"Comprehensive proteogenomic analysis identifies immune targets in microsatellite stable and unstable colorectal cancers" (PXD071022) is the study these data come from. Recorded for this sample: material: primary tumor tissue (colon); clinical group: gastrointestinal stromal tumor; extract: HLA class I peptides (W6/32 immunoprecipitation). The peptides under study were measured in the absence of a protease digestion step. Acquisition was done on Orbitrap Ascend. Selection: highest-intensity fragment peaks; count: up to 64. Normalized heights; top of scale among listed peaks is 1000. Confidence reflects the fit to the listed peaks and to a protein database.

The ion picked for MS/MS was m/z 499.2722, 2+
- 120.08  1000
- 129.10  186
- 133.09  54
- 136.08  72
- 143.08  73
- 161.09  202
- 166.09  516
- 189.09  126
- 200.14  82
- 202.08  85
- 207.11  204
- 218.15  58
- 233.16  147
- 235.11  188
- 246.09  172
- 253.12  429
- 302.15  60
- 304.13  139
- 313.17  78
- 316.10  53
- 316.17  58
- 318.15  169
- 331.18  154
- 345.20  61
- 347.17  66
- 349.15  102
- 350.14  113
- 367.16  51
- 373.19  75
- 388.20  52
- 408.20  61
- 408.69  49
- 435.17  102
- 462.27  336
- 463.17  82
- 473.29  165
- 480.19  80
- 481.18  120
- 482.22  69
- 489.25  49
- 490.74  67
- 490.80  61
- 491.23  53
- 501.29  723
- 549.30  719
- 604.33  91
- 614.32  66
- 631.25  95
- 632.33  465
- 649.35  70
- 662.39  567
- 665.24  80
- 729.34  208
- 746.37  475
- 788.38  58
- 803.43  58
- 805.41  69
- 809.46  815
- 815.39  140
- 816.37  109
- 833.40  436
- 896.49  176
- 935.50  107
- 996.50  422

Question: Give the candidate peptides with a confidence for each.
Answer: TSFISPFAK (0.99)

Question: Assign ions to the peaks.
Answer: 120.08: imm. F | 129.10: y(1)-H2O | 161.09: a(2) | 189.09: b(2) | 218.15: y(2) | 316.17: int(PFA) | 318.15: b(3)-H2O | 462.27: y(4) | 549.30: y(5) | 662.39: y(6) | 809.46: y(7) | 896.49: y(8)
Looks chimeric with: KAMGIMNSF/2 at m/z 499.74, with 166.09: y(1) | 200.14: b(2) | 253.12: y(2) | 331.18: b(3) | 367.16: y(3) | 388.20: b(4) | 501.29: b(5) | 632.33: b(6) | 746.37: b(7) | 833.40: b(8)